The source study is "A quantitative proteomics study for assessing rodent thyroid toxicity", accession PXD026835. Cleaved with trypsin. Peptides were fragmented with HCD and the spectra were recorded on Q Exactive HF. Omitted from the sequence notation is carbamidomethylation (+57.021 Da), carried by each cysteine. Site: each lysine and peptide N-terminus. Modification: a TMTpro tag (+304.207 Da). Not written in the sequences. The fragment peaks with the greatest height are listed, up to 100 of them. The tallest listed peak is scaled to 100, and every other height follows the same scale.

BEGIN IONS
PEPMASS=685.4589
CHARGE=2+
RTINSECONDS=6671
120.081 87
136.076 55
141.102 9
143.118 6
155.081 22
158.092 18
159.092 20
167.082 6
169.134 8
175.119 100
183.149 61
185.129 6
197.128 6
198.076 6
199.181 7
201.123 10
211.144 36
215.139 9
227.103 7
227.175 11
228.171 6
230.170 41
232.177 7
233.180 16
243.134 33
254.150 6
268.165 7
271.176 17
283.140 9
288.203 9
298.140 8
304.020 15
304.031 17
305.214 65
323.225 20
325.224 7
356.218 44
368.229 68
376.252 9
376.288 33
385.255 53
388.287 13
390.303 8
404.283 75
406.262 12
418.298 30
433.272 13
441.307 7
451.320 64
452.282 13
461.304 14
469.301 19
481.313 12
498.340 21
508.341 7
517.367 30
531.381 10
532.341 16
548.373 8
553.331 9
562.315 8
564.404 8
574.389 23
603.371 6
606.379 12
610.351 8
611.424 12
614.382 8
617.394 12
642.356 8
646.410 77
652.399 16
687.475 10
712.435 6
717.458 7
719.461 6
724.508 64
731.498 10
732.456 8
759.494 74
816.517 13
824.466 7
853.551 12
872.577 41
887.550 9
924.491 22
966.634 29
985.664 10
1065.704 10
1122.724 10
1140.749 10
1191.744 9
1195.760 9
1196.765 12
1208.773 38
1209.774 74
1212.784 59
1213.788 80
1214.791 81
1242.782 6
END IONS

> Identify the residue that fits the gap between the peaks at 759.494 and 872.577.
Measured gap 113.083 versus residue mass 113.084: a match to leucine or isoleucine (L/I).

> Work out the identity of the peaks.
  175.12 y1
  288.20 y2
  385.26 y3
  498.34 y4
  611.42 y5
  724.51 y6
  853.55 y7
  966.63 y8
  404.28 b1
  517.37 b2
  646.41 b3
  759.49 b4
  872.58 b5
  985.66 b6
  158.09 y1-NH3
  271.18 y2-NH3
  368.23 y3-NH3
  481.31 y4-NH3
  376.29 a1
  731.50 a4
  356.22 int. IEL
  469.30 int. IELL
  305.21 intact tag

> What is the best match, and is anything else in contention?
VIELLLPIR, 0.99

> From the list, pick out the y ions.
y1, y2, y3, y4, y5, y6, y7 and y8.

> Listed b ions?
b1, b2, b3, b4, b5 and b6.

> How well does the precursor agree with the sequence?
Calculation gives m/z 685.4587, hence an error of +0.2 ppm.

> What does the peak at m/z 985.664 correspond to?
m/z 985.664 represents b6, namely the first 6 residues (VIELLL), charge 1+.